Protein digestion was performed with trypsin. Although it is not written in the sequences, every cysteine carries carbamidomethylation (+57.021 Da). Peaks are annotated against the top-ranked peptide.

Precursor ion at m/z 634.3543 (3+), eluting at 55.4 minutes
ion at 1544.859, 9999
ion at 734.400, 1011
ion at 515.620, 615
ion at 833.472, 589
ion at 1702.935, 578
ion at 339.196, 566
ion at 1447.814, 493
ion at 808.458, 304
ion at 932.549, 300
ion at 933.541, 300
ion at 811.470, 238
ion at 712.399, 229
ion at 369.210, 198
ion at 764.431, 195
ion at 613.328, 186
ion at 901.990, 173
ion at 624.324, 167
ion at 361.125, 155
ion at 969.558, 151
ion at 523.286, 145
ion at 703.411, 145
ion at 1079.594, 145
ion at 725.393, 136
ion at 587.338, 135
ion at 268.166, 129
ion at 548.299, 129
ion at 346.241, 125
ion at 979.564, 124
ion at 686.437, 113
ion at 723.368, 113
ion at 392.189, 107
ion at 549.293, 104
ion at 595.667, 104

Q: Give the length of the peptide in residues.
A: Length: 19 residues.

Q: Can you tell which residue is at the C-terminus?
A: Lysine [K].

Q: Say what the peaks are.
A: 346.241 y3 +AKK, 548.299 y5 +SD, 734.400 y7 +VS, 833.472 y8 +V, 932.549 y9 +V, 1079.594 y10 +F, 1447.814 y14, 1544.859 y15 +P, 808.458 y16 2+ +A, 1702.935 y17 +S, 969.558 b10, 764.431 y15-NH3 2+, 268.166 b3-H2O, 339.196 b4-H2O, 703.411 b8-H2O, 369.210 int PGLT

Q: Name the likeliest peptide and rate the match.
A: VVSAPPGLTFVVVSSDAKK
P(correct): 99%

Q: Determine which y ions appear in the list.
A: y3, y5, y7, y8, y9, y10, y14, y15, y16 and y17.

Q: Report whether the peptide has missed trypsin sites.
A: n = 1; after K18.

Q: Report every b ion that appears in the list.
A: b10.